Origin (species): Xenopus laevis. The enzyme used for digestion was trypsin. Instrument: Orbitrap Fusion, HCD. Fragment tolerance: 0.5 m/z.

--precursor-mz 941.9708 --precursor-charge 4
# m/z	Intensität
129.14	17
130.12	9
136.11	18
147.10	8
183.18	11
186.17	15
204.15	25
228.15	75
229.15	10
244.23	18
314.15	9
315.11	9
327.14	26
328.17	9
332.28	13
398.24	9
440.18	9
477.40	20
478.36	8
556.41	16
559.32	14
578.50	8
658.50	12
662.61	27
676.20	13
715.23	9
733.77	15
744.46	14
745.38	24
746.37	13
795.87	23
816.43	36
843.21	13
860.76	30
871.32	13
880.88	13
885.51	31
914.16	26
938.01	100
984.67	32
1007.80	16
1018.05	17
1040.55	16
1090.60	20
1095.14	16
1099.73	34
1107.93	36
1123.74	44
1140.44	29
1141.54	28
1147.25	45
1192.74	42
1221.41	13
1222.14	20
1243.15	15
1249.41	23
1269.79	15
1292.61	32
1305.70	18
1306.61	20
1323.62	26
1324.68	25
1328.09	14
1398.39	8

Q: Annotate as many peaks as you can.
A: 147.10 y1 +K, 204.15 y2 +G, 332.28 y3 +Q, 559.32 y5 +NL, 658.50 y6 +V, 745.38 y7 +S, 816.43 y8 +A, 477.40 y9^2+ +H, 1040.55 y10 +S, 556.41 y11^2+ +A, 1323.62 y13 +PD, 1099.73 y21^2+, 1192.74 y22^2+ +W, 1249.41 y23^2+ +I, 984.67 y27^3+, 1147.25 y32^3+, 228.15 b2 +LN, 327.14 b3 +V, 398.24 b4 +A, 715.23 b7 +SDD, 578.50 b11^2+, 1328.09 b24^2+, 885.51 b24^3+, 1007.80 b28^3+, 1107.93 b31^3+ +SVN, 129.14 y1-18, 186.17 y2-18, 314.15 y3-18, 315.11 y3-17, 1306.61 y13-17, 1090.60 y21-18^2+, 1398.39 b26-17^2+, 1305.70 y24^2+ or y13-18, 136.11 imm(Y), 746.37 y7 13C, 1324.68 y13 13C

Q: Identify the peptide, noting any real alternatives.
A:
* LNVASDDVKNVIIWGNHSSTQYPDASHASVNLQGK, probability 0.99

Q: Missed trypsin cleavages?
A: The peptide has 1, after K9.

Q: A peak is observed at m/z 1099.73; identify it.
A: The peak at m/z 1099.73 is y21^2+: the last 21 residues (GNHSSTQYPDASHASVNLQGK), charge 2+.